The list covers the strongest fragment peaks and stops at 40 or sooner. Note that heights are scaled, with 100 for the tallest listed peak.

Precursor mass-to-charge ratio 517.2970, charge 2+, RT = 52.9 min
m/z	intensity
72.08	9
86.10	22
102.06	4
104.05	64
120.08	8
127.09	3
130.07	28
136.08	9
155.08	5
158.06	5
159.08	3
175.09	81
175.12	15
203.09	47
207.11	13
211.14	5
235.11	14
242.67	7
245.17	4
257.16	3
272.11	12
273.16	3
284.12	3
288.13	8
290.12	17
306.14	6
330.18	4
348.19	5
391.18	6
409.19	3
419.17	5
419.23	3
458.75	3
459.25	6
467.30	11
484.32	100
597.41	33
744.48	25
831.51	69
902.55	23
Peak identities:
  175.12 y1
  484.32 y4
  242.67 y4^2
  597.41 y5
  744.48 y6
  831.51 y7
  902.55 y8
  203.09 b2
  290.12 b3
  257.16 y2-NH3
  467.30 y4-NH3
  272.11 b3-H2O
  419.17 b4-H2O
  175.09 a2
  159.08 int(AS)
  207.11 int(SF-CO)
  211.14 int(LP)
  235.11 int(SF)
  288.13 int(ASF-H2O)
  306.14 int(ASF)
  330.18 int(SFL-H2O)
  348.19 int(SFL)
  419.23 int(ASFL)
  72.08 imm V
  86.10 imm L/I
  104.05 imm M
  120.08 imm F
Interpretation: MASFLPLVR - 0.99
Calculated monoisotopic mass: 1032.5790 Da
Matched intensity: 88%
Backbone bonds with an ion: 6 of 8
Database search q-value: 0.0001
Species: Synechocystis sp.
Order not shown by the fragments: P6-V8

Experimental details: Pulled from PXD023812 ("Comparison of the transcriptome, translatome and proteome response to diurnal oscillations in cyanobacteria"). This one is from Synechocystis sp. PCC 6803 substr. GT-I. Conditions of this sample: strain: PCC 6803 substrain GT-I; material: cells; medium: BG-11; setting: turbidostat photobioreactor, artificial day-night light regime, 7% CO2. enzyme=trypsin. Run on Q Exactive HF, fragmented with HCD.